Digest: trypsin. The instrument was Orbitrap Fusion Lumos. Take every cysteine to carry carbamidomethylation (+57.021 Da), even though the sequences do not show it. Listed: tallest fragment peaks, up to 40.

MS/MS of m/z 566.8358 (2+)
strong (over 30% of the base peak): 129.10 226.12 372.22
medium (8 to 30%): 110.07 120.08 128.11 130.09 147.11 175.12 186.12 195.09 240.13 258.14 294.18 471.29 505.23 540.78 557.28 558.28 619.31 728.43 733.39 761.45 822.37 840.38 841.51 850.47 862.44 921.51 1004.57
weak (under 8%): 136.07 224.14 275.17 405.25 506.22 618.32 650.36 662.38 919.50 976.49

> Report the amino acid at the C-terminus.
K, lysine.

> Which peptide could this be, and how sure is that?
1. KYLGTVVPQK | 99%

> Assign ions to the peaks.
mz,ion
129.10,y1-18
130.09,y1-17
136.07,immonium Y
147.11,y1
258.14,y2-17
275.17,y2
372.22,y3
405.25,b3
471.29,y4
662.38,b6
728.43,y7
761.45,b7
841.51,y8
1004.57,y9

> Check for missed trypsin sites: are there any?
The missed-cleavage count is 1, with no cut after K1.

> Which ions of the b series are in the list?
b3, b6 and b7.

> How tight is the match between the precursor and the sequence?
Using the theoretical m/z of 566.8399, one obtains an error of -7.2 ppm.

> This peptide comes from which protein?
FeS assembly protein SufB (Fjoh_1184, A5FKQ8), residues 169 to 178.